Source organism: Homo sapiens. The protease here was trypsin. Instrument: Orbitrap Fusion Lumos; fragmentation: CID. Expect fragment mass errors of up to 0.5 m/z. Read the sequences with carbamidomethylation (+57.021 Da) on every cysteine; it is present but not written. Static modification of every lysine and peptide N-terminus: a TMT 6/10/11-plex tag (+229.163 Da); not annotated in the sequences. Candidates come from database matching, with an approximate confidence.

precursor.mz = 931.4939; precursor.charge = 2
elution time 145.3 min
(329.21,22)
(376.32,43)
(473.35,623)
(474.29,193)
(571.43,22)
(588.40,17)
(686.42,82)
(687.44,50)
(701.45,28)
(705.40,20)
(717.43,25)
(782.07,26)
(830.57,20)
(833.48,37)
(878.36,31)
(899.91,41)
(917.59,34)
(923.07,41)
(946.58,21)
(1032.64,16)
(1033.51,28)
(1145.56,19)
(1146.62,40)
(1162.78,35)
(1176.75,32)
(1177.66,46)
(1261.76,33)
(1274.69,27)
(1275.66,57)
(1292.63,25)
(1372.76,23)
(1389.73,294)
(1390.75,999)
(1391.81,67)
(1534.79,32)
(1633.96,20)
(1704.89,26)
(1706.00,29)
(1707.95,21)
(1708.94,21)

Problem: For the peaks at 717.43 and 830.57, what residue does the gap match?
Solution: They sit 113.14 apart, and that matches leucine or isoleucine (L/I) (residue mass 113.08).

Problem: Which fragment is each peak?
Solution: 329.21 [b1] | 376.32 [y1] | 473.35 [y2] | 474.29 [y2+i] | 571.43 [b3] | 588.40 [y3] | 686.42 [b4] | 717.43 [y4] | 830.57 [y5] | 1032.64 [b6] | 1145.56 [b7] | 1176.75 [y7] | 1389.73 [b9]

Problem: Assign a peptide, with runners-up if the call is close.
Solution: VLEDCWIEDPK
Probability correct: 99%

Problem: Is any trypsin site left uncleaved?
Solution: There are none.